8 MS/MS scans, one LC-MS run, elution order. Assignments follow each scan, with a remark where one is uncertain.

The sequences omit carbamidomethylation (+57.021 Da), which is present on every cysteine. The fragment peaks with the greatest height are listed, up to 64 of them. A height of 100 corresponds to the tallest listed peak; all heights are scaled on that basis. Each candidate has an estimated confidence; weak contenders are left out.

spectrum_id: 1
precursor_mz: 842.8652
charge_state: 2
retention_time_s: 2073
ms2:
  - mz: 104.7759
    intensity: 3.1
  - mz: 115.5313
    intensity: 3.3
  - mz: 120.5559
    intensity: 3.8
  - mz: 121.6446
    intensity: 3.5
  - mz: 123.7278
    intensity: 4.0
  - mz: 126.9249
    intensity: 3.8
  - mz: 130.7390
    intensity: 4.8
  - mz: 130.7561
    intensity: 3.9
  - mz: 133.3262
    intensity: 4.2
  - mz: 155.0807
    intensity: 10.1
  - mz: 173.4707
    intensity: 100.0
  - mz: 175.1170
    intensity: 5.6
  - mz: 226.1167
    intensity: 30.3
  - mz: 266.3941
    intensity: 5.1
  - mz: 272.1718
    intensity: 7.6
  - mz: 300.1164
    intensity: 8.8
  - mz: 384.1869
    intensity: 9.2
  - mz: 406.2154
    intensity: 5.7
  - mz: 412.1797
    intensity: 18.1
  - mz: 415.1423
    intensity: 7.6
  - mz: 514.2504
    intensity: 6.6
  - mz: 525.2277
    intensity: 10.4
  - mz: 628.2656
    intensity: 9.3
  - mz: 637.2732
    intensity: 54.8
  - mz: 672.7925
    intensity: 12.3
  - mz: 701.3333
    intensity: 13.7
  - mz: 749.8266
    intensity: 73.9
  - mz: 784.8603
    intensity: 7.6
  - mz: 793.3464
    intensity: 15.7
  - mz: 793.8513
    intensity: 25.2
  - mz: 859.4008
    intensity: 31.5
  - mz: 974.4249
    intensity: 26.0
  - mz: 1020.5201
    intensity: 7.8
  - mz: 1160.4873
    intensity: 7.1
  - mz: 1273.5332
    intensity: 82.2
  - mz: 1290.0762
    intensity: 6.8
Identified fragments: none made
Best match: unassigned

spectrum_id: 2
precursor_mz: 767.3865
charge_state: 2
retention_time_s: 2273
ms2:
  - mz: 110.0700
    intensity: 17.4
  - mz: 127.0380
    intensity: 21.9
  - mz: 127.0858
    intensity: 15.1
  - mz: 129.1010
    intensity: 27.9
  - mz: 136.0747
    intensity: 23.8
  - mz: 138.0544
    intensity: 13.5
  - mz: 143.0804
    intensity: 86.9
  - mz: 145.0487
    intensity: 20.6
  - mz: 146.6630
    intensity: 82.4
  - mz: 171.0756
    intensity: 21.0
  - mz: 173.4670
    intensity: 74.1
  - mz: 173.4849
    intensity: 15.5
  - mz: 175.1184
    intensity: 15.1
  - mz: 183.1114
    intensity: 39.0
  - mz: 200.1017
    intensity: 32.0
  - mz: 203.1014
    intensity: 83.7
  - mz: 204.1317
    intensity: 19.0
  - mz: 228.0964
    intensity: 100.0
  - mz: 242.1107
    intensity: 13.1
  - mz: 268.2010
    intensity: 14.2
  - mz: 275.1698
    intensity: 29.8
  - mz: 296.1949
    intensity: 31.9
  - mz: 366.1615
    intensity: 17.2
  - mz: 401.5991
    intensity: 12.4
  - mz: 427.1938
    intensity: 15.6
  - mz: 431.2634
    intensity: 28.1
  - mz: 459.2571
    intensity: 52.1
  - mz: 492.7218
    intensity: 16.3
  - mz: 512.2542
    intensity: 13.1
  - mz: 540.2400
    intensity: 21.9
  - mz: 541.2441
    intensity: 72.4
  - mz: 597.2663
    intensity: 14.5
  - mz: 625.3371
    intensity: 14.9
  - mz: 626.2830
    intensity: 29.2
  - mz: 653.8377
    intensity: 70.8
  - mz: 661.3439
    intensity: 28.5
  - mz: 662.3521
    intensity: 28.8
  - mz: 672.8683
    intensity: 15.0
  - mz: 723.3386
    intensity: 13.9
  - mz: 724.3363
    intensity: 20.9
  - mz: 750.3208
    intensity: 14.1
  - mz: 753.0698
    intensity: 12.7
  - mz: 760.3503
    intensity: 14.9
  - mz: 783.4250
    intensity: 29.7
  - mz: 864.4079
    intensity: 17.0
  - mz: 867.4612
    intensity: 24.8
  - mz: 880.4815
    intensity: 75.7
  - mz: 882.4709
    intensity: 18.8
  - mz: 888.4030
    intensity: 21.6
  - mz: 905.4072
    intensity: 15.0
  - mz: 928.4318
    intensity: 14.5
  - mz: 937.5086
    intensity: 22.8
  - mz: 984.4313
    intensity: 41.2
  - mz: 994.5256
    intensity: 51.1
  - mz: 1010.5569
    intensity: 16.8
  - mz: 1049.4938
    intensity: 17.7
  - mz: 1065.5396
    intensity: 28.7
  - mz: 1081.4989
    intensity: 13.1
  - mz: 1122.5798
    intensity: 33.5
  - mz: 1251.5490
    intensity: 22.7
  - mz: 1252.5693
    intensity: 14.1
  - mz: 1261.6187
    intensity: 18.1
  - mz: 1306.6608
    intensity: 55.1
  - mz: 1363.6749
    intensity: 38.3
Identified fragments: none made
Best match: none found

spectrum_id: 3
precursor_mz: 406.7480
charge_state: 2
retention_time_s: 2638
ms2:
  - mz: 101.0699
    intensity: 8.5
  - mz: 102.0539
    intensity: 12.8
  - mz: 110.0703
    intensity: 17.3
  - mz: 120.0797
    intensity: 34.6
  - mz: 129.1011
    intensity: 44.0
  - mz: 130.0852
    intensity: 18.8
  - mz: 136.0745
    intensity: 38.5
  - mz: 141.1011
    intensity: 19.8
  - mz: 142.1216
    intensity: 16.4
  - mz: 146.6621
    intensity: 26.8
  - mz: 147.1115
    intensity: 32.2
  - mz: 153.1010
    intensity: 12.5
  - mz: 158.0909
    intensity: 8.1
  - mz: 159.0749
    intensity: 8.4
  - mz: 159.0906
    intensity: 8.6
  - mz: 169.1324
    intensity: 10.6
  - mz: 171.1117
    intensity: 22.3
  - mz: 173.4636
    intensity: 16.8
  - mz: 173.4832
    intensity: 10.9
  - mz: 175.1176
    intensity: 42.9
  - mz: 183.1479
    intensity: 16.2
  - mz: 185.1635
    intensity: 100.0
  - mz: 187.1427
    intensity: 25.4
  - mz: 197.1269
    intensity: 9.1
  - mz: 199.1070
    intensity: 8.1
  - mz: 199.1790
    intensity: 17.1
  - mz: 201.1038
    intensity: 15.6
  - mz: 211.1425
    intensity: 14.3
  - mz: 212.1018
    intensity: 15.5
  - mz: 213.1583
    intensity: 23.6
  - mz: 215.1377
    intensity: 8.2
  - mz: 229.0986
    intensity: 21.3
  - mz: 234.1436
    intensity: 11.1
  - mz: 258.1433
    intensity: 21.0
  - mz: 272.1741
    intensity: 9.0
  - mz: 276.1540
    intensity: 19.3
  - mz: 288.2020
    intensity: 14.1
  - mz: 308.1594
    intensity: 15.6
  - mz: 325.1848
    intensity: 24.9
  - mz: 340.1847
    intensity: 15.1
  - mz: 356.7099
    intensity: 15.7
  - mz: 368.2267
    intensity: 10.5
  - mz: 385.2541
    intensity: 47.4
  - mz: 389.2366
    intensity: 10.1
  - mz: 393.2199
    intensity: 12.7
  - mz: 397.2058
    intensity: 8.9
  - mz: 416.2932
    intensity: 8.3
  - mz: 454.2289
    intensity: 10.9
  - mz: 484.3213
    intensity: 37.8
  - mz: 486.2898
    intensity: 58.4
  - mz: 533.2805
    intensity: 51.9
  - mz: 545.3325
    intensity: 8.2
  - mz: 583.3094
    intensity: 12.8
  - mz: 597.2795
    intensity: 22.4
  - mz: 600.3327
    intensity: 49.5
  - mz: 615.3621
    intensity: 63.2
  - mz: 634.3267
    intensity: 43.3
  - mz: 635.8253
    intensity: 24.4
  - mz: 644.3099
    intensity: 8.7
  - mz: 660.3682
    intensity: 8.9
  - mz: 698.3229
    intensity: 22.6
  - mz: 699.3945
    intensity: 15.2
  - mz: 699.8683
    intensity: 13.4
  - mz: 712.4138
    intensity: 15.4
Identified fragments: 102.0539 is E immonium | 129.1011 is y1-H2O | 130.0852 is y1-NH3 | 147.1115 is y1 | 185.1635 is a2 | 213.1583 is b2 | 258.1433 is y2-H2O | 276.1540 is y2 | 325.1848 is int(NPL) | 340.1847 is int(PLE) | 389.2366 is y3 | 454.2289 is int(NPLE) | 486.2898 is y4 | 583.3094 is y5-NH3 | 600.3327 is y5 | 699.3945 is y6
Best match: LVNPLEK
Probability: 0.95
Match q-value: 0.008

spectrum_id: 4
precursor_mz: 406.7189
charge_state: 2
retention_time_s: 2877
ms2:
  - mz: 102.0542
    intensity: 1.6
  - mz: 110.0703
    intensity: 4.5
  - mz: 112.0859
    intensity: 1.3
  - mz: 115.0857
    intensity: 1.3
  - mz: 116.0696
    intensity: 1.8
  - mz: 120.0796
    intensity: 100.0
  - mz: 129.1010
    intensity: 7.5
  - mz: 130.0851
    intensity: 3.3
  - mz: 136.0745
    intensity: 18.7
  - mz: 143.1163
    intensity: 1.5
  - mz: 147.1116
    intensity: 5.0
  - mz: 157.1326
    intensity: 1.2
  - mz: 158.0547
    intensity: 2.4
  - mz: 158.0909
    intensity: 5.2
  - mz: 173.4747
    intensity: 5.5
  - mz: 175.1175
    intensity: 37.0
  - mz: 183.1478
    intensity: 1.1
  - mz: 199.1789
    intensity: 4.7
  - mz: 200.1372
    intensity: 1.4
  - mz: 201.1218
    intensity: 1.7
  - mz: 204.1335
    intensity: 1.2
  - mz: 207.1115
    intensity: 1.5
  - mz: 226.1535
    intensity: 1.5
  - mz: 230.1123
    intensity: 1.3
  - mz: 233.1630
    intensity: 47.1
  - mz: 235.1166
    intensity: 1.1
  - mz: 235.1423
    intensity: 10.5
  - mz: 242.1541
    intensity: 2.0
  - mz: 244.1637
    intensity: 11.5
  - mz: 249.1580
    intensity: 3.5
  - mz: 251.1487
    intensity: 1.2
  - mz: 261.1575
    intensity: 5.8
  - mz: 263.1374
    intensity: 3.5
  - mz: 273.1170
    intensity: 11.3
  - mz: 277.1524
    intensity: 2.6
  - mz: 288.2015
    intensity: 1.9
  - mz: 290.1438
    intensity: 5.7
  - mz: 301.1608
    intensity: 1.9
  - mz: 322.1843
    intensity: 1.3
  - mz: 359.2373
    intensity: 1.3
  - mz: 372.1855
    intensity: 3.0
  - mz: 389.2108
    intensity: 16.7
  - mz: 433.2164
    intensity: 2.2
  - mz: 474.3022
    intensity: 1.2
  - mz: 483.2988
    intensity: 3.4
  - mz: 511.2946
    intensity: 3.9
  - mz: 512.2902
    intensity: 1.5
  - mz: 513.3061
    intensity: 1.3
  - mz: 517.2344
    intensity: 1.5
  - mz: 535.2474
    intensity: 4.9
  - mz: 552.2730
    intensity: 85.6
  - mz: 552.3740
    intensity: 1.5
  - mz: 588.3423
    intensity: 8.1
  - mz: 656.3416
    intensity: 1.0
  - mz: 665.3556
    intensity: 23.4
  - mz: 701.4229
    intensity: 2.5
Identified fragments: none made
Best match: no reliable match

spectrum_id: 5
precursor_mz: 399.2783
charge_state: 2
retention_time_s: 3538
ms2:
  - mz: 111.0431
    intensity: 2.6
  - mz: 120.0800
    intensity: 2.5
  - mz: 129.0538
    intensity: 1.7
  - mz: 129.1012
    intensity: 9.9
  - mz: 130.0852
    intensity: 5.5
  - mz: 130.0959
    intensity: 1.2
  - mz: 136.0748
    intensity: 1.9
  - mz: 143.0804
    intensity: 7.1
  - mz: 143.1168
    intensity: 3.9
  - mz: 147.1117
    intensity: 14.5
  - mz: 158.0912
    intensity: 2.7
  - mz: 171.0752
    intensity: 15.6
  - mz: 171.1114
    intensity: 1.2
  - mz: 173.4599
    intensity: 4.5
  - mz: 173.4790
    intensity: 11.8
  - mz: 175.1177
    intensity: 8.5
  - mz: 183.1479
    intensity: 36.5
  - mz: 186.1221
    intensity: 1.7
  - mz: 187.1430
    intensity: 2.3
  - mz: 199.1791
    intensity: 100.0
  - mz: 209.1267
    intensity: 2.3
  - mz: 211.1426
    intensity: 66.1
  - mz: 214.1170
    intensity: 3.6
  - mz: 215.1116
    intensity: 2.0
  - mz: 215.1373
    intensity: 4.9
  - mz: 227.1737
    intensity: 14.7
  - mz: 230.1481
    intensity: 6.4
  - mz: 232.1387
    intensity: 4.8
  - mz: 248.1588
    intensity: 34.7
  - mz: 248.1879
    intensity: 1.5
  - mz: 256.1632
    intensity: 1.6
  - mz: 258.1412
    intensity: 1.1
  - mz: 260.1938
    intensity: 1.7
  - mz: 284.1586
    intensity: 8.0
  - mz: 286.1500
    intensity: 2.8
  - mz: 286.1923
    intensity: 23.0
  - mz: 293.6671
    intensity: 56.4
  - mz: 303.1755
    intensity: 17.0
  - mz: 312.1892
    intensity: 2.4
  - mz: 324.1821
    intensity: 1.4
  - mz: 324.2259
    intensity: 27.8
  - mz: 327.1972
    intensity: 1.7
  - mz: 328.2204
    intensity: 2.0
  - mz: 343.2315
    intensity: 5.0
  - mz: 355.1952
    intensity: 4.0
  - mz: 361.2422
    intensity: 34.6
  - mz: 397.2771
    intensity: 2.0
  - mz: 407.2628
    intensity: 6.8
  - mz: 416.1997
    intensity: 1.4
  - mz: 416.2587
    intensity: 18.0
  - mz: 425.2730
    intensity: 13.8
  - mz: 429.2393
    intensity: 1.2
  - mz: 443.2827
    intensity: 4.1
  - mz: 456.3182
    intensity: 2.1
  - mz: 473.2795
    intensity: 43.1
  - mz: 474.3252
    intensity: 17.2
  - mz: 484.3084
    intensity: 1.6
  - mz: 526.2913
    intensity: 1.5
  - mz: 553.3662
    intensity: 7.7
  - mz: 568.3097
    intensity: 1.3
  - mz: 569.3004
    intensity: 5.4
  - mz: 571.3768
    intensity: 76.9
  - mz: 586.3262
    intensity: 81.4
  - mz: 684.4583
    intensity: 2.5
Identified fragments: 129.1012 is y1-H2O | 130.0852 is y1-NH3 | 147.1117 is y1 | 199.1791 is a2 | 227.1737 is b2 | 260.1938 is y2 | 286.1923 is y5++ | 312.1892 is int(LPT) | 324.2259 is b3 | 328.2204 is int(TLL) | 397.2771 is a4 | 407.2628 is b4-H2O | 425.2730 is b4 | 456.3182 is y4-H2O | 474.3252 is y4 | 553.3662 is y5-H2O | 571.3768 is y5 | 684.4583 is y6
Best match: LLPTLLK
Probability: 0.90
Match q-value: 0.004

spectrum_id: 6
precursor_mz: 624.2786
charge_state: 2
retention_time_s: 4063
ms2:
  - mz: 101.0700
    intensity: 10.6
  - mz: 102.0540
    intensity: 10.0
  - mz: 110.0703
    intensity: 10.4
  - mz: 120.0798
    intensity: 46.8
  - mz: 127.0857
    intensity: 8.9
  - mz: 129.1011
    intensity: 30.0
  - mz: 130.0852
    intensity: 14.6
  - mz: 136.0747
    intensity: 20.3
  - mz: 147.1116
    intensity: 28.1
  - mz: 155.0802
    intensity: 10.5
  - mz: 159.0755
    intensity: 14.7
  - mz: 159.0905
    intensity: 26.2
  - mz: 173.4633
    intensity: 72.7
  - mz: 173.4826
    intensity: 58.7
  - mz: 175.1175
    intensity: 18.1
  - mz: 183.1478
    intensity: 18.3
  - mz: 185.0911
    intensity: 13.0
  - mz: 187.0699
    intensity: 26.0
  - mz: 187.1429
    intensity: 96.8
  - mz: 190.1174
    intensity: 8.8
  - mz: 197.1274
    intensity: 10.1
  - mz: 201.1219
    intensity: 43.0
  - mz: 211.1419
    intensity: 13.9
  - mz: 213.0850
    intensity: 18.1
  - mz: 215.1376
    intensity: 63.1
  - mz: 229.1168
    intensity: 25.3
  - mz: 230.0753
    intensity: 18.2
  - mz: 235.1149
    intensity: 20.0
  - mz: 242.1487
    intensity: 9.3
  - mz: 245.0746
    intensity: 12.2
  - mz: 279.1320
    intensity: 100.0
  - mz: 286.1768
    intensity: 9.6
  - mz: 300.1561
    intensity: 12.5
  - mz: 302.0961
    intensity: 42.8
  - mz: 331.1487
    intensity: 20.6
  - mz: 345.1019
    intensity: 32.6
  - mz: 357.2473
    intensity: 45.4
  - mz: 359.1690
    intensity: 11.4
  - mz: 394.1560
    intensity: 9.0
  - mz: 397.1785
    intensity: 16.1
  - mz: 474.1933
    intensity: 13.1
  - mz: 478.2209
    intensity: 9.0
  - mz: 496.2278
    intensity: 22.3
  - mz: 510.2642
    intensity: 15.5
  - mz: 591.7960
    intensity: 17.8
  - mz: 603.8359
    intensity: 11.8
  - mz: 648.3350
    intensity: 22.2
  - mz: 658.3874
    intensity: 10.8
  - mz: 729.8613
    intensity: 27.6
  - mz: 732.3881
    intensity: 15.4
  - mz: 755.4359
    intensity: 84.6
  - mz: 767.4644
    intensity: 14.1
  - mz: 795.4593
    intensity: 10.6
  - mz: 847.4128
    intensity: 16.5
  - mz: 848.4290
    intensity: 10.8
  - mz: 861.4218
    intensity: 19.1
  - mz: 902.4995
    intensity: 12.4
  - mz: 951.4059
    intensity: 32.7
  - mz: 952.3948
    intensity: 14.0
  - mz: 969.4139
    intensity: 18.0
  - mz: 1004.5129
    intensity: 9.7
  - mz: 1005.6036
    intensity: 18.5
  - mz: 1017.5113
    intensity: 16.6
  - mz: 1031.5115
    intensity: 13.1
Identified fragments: 110.0703 is H immonium | 120.0798 is F immonium | 136.0747 is Y immonium | 235.1149 is b2 | 279.1320 is y2 | 331.1487 is b3-H2O | 359.1690 is int(PNF) | 394.1560 is y3 | 474.1933 is int(PFND) | 478.2209 is b4-H2O | 496.2278 is b4 | 951.4059 is b8-H2O | 952.3948 is b8-NH3 | 969.4139 is b8
Best match: HPNFPFNDPY
Probability: 0.70
Not ruled out: none of these (0.30)

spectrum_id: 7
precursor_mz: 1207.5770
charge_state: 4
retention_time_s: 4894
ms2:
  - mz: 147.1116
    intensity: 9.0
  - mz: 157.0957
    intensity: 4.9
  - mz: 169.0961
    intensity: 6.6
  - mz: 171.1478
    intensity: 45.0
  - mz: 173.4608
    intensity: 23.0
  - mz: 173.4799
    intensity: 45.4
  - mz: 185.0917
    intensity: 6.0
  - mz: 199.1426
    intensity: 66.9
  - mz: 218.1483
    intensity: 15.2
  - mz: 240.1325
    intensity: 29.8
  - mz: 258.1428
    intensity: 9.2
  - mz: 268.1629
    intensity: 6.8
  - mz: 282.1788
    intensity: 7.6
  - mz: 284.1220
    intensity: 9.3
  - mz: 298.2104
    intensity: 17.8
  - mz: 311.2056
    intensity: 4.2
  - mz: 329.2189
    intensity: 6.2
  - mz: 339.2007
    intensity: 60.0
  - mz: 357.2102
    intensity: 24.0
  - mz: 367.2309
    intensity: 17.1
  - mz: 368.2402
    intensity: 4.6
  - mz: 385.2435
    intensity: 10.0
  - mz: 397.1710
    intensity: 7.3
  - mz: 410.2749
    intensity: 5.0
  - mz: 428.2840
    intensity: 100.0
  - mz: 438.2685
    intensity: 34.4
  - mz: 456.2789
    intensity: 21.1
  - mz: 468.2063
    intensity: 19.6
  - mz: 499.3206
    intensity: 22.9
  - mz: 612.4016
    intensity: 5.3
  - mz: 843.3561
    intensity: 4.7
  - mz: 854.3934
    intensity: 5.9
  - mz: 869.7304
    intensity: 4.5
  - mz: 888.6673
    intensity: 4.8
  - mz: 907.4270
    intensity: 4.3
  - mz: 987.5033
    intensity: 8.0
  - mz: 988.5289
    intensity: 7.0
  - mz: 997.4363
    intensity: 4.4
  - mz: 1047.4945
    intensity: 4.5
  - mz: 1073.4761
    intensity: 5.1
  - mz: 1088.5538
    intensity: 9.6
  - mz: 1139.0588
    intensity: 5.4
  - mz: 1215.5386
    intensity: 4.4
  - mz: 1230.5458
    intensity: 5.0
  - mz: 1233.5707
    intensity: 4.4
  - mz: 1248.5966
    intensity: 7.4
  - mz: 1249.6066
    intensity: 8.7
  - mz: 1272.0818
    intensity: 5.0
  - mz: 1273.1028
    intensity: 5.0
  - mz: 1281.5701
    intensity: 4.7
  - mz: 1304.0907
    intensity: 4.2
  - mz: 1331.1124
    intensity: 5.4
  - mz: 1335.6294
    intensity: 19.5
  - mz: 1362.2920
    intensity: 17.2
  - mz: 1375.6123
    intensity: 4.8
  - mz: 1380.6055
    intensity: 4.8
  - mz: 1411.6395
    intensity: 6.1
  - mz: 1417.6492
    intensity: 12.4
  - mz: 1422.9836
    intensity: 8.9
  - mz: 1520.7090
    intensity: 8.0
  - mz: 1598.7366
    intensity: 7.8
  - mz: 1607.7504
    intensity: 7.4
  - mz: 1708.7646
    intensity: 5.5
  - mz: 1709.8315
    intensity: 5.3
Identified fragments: none made
Best match: none found

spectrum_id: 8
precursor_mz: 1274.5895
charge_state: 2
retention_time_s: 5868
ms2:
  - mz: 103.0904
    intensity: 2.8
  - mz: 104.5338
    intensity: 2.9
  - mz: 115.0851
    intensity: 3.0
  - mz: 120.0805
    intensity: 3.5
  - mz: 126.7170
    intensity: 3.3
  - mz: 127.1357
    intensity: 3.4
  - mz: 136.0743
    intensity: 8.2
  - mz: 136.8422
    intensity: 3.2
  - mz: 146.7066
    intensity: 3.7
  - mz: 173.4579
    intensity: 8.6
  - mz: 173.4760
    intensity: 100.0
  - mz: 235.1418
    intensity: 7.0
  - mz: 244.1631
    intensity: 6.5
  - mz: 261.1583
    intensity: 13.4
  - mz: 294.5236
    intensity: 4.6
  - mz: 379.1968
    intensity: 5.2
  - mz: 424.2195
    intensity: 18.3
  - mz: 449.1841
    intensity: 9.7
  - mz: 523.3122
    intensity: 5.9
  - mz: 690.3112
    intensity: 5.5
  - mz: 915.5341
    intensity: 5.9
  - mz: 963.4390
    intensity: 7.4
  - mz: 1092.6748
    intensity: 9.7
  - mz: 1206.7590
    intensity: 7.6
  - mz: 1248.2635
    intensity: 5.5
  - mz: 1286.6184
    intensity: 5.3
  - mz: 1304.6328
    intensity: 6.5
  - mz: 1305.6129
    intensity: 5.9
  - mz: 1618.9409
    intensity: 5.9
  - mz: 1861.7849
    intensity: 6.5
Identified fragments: none made
Best match: no confident match

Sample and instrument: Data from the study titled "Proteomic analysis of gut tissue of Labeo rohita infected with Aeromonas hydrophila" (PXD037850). Biological source: Labeo rohita. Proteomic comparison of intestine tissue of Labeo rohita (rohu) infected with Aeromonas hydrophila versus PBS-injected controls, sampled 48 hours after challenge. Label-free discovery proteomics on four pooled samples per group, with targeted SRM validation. Conditions of this sample: material: intestine tissue; treatment: vehicle (PBS injection); time: 48 hours post infection. Proteolysis: trypsin. Instrument = Orbitrap Fusion; fragmentation = HCD.